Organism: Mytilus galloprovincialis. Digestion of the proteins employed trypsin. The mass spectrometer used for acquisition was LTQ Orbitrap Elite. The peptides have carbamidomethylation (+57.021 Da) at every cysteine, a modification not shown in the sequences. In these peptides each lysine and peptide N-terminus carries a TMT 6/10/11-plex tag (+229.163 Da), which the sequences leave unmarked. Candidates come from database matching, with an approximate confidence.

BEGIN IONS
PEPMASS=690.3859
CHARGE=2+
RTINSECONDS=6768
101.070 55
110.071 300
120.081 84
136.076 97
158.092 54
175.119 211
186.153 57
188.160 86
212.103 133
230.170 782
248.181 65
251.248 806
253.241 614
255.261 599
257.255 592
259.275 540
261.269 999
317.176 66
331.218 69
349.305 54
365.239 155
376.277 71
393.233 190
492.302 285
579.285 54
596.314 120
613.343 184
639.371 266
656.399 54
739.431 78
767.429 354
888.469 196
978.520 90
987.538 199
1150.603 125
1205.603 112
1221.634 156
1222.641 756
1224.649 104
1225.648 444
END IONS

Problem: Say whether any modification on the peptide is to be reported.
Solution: No, nothing to report.

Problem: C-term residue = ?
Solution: The residue is arginine (R).

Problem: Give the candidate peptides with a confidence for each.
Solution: YVFQPNLNR [high]

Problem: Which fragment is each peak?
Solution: 175.119 -> y1 +R, 613.343 -> y5, 888.469 -> y7 +FQ, 987.538 -> y8 +V, 393.233 -> b1 +Y, 492.302 -> b2 +V, 639.371 -> b3 +F, 767.429 -> b4 +Q, 978.520 -> b6 +PN, 158.092 -> y1-NH3, 596.314 -> y5-NH3, 365.239 -> a1, 739.431 -> a4, 101.070 -> Q immonium, 120.081 -> F immonium, 136.076 -> Y immonium, 230.170 -> cleaved tag

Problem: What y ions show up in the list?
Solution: y1, y5, y7 and y8.

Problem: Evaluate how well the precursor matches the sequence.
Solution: theoretical_mz=690.3853; error=+0.9 ppm.

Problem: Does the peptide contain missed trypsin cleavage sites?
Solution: No, none.

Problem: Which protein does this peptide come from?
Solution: Fibronectin type-III domain-containing protein (MGAL_10B017627, A0A8B6DMW7), residues 72 to 80 (shared; other genes: 10).